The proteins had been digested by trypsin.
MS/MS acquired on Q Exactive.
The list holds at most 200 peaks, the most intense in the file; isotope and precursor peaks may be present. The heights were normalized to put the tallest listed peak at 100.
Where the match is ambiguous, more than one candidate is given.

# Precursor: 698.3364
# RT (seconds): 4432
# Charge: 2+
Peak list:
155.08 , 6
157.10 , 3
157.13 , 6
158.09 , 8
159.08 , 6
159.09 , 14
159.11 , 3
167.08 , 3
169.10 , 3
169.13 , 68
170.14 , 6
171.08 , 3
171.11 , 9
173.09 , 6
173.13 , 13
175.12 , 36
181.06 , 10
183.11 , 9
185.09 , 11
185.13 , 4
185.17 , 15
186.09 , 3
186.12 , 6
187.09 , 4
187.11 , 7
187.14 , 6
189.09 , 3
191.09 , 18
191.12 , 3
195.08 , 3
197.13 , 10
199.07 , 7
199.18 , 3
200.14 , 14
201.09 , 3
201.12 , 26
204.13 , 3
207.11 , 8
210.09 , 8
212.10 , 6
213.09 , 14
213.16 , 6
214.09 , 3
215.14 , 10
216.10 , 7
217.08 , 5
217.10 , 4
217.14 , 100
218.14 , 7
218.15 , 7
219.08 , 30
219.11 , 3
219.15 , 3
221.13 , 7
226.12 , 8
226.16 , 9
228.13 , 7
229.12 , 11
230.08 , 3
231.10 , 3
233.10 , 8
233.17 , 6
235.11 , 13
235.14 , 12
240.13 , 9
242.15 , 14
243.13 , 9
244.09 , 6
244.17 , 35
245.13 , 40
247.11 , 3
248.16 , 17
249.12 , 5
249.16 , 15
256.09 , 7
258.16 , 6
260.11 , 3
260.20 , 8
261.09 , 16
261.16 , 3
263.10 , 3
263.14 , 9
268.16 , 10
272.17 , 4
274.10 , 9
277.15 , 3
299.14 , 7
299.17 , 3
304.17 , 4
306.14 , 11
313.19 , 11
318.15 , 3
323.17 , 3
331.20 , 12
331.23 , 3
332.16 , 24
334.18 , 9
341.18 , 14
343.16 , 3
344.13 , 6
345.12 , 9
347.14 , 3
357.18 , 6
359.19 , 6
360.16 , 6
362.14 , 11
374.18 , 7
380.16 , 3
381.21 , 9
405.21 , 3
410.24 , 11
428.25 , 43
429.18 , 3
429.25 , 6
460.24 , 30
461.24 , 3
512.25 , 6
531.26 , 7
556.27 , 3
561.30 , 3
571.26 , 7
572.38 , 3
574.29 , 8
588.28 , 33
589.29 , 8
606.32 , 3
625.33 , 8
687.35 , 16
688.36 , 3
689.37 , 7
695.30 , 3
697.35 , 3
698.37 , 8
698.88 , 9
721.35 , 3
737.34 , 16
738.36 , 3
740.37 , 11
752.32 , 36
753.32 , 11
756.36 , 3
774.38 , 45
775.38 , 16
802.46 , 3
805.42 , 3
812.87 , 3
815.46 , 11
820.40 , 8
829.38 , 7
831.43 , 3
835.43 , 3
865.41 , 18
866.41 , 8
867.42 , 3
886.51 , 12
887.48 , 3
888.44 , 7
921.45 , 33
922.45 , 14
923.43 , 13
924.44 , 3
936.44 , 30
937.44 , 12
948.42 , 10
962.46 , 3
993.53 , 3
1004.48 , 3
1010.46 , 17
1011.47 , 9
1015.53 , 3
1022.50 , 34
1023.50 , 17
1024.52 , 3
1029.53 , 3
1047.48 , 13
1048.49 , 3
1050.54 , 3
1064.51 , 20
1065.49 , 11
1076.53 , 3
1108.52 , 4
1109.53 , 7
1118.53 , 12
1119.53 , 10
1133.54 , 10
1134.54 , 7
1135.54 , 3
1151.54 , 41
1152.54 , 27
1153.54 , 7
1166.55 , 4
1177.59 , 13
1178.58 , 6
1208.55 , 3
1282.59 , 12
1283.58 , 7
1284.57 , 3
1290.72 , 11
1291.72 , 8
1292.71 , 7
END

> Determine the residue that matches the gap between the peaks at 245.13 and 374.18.
The gap is 129.05, which matches glutamate (E), residue mass 129.04.

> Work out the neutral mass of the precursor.
That works out to 1394.658 Da: (m/z − 1.00728) × 2.

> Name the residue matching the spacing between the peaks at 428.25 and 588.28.
With a residue mass of 160.03, cysteine (C) with carbamidomethylation matches the gap of 160.03.

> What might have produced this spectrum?
IMETFSVC[+57.0215]PSPK (very strong)

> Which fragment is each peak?
a2 217.14 | a2 isotope 218.14 | y2-H2O 226.16 | y2 244.17 | b2 245.13 | y3-H2O 313.19 | y3 331.20 | internal FSV 334.18 | internal MET-H2O 344.13 | internal C[+57.0215]PS 345.12 | internal SVC[+57.0215] 347.14 | internal MET 362.14 | b3 374.18 | y4-H2O 410.24 | y4 428.25 | y4 isotope 429.25 | y5-NH3 571.26 | y5 588.28 | y5 isotope 589.29 | y6 687.35 | y6 isotope 688.36 | y7 774.38 | y7 isotope 775.38 | y8 921.45 | y8 isotope 922.45 | y9-H2O 1004.48 | y9 1022.50 | y9 isotope 1023.50 | y10-H2O 1133.54 | y10-H2O isotope 1134.54 | y10-H2O 2nd isotope 1135.54 | y10 1151.54 | y10 isotope 1152.54 | y11 1282.59 | y11 isotope 1283.58

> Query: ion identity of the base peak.
m/z: 217.14 | Ion: a2 | Description: the first 2 residues (IM), charge 1+, minus CO

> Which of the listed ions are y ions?
y2, y3, y4, y5, y6, y7, y8, y9, y10 and y11.